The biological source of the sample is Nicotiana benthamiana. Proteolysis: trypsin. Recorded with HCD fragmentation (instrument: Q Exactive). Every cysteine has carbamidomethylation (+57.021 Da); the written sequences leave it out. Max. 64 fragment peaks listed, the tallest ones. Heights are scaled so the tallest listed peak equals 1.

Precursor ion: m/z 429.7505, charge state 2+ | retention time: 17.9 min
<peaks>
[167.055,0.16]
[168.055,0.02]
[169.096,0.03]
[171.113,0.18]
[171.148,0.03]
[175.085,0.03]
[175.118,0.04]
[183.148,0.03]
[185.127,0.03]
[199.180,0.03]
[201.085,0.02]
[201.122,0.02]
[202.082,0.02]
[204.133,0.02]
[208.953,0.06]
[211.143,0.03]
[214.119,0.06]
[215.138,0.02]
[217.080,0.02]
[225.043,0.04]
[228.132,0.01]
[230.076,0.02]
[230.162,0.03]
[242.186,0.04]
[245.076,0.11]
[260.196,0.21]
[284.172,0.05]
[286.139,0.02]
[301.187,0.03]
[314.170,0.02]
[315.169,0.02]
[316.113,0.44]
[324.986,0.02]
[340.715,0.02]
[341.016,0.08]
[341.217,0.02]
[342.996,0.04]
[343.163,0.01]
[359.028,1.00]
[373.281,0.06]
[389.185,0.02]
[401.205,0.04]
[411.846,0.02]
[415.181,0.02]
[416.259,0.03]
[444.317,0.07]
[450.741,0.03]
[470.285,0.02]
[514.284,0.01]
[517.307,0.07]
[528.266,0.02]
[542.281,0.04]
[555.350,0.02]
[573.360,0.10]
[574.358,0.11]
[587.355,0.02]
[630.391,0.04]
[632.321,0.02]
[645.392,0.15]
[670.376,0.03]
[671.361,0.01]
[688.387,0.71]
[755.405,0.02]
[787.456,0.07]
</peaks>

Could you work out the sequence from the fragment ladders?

The neutral mass calculated from the precursor m/z 429.7505 and charge 2+ is 857.486 Da.

y ions, from the C-terminus, starting at water plus a proton (19.018):
y2 260.196: +241.178 = perhaps K + L/I (order unknown)
y3 373.281: +113.085 = L/I
y4 444.317: +71.036 = A
y5 573.360: +129.043 = E
y6 688.387: +115.027 = D
y7 787.456: +99.069 = V
The gap from the last y ion to the whole peptide (MH+) is 71.04, which corresponds to A

b ladder, read from the N-terminal end, beginning with a proton (1.007):
b2 171.113: +170.106 = perhaps A + V, or G + L/I (order unknown)
b3 286.139: +115.026 = D
b4 415.181: +129.042 = E

Sequence with mass gaps: AVDEAL<241.178>. Read L as L or I.

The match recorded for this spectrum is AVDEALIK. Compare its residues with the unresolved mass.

- IK: calculated 241.179, observed 241.178
Peptide mass: 857.486 Da (calculated).

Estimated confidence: very high, 99%
Fragment ions: 171.113 [b2], 242.186 [y2-H2O], 260.196 [y2], 286.139 [b3], 314.170 [EAL internal], 316.113 [DEA internal], 373.281 [y3], 415.181 [b4], 444.317 [y4], 555.350 [y5-H2O], 573.360 [y5], 670.376 [y6-H2O], 671.361 [y6-NH3], 688.387 [y6], 787.456 [y7]